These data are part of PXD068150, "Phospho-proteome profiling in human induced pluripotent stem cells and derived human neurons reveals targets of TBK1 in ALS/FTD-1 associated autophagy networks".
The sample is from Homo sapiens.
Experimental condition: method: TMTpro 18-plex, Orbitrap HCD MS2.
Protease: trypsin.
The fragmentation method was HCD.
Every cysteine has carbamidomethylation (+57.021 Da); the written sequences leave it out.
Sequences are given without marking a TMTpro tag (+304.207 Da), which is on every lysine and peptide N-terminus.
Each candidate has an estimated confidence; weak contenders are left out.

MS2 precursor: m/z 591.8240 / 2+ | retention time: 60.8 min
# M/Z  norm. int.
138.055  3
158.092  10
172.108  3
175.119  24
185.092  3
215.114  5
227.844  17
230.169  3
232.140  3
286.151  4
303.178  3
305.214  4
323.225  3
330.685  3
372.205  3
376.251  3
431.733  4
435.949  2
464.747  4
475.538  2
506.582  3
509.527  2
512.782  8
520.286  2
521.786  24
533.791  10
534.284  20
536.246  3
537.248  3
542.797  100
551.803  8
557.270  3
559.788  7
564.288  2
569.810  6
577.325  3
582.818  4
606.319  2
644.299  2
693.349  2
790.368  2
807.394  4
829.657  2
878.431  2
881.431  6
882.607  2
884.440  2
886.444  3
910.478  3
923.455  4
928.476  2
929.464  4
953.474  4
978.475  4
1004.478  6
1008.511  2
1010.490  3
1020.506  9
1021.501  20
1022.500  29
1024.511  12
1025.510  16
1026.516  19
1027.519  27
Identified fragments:
158.092 y1-NH3
175.119 y1
215.114 y2-NH3
232.140 y2
286.151 y3-NH3
303.178 y3
305.214 whole tag
376.251 b1
577.325 b3
582.818 precursor-H2O(2+)
606.319 y6
693.349 y7
790.368 y8-NH3
807.394 y8
Peptide call: ANSTTTAGR
ID confidence: 0.90
Mods: only the fixed ones
Intensity explained: 15%
Bonds covered: 6 of 8
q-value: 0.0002
Organism: Homo sapiens
Precursor neutral mass: 1181.633 Da